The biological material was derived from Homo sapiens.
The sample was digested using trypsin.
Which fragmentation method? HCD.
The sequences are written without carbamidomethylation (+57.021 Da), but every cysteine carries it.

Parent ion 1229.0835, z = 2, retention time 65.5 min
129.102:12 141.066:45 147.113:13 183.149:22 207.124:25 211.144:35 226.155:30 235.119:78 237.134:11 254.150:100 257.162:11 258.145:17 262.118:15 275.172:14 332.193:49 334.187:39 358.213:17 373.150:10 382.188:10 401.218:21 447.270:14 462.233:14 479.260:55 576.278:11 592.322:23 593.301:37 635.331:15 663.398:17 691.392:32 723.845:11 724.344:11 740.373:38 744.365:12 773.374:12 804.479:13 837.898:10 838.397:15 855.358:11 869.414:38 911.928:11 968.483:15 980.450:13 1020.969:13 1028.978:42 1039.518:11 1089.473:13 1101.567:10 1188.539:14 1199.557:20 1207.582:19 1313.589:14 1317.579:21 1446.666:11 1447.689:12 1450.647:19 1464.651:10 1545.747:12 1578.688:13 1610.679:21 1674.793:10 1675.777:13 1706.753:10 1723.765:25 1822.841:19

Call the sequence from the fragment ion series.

With a charge of 2+, the precursor at m/z 1229.0835 amounts to 2456.152 Da as a neutral molecule.

Series: y; read from: C-terminus; start: water plus a proton (19.018):
y1 147.113: +128.095 = K
y2 275.172: +128.059 = Q
y3 332.193: +57.021 = G
y4 479.260: +147.067 = F
y5 593.301: +114.041 = N
y6 740.373: +147.072 = F
y7 869.414: +129.041 = E
y8 968.483: +99.069 = V
y9 1039.518: +71.035 = A
y10 1199.557: +160.039 = C(+57.02)
y11 1313.589: +114.032 = N
y12 1450.647: +137.058 = H
y13 1610.679: +160.032 = C(+57.02)
y14 1723.765: +113.086 = L/I
y15 1822.841: +99.076 = V
Subtracting the last y ion from MH+: 634.32 = a gap, left open

From the N-terminus, the b series, with one proton (1.007) as its origin:
b1 141.066: +140.059 = P with the terminal +43.01
b2 254.150: +113.084 = L/I
b3 401.218: +147.068 = F
b5 635.331: +234.113 = possibly A + Y, or F + S, or H + P

What the steps support is [Carbamyl]-PLF<234.113>VLCHNCAVEFNFGQK; they leave the rest open. Any L could be I.

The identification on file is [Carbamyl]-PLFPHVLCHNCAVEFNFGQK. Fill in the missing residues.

- PH: calculated 234.112, observed 234.113
Total: 2456.152 Da calculated, 2456.152 Da from the precursor.

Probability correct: 99%
Peak labels: b2 = 254.150, internal-PH = 235.119, y4 = 479.260, y3 = 332.193, b1 = 141.066, y17^2 = 1028.978, internal-PHV = 334.187, y7 = 869.414, y6 = 740.373, y5 = 593.301, a2 = 226.155, internal-PH-CO = 207.124, y14 = 1723.765, y13 = 1610.679, b3 = 401.218, y10 = 1199.557, y15 = 1822.841, y12 = 1450.647, internal-LFP = 358.213, y2-NH3 = 258.145, b5 = 635.331, internal-FN = 262.118, y8 = 968.483, y4-NH3 = 462.233, internal-PHVL = 447.270, y11 = 1313.589, y2 = 275.172, y16^2 = 980.450, y1 = 147.113, internal-PHVLCH = 744.365, y1-H2O = 129.102, y15^2 = 911.928, y9 = 1039.518, y5-NH3 = 576.278, y2-H2O = 257.162, internal-HV = 237.134, y14-NH3 = 1706.753, internal-FPH = 382.188